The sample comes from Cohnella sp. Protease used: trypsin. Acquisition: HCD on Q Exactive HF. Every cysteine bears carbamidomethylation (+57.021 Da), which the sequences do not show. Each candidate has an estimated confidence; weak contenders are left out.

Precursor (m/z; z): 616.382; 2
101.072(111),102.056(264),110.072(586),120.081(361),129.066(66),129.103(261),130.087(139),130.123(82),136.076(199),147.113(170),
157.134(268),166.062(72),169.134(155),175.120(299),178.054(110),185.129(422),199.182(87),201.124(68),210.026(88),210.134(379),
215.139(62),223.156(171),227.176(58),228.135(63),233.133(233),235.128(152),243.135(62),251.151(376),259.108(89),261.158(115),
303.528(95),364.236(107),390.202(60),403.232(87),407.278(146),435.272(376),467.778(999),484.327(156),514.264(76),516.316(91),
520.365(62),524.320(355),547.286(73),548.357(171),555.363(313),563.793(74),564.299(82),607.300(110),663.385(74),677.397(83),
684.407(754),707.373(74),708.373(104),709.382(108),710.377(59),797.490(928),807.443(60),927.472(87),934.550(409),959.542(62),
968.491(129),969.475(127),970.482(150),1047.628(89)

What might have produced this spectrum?
1. AILHLEAPVLR | 99%

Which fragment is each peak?
102.056 is imm. E, 110.072 is imm. H, 157.134 is a2, 175.120 is y1, 185.129 is b2, 199.182 is int. IL-CO, 215.139 is int. LE-CO, 223.156 is int. LH-CO, 227.176 is int. IL, 243.135 is int. LE, 251.151 is int. LH, 364.236 is int. ILH, 407.278 is a4, 435.272 is b4, 467.778 is y8 2+, 484.327 is y4, 520.365 is a5, 524.320 is y9 2+, 548.357 is b5, 555.363 is y5, 677.397 is b6, 684.407 is y6, 797.490 is y7, 934.550 is y8, 1047.628 is y9

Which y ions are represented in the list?
y1, y4, y5, y6, y7, y8 and y9.

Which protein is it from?
Pyruvate dehydrogenase E1 component beta subunit (DFP98_109113, A0A3D9JTV8, Cohnella phaseoli), residues 281 to 291; it is shared, with other genes numbering 1.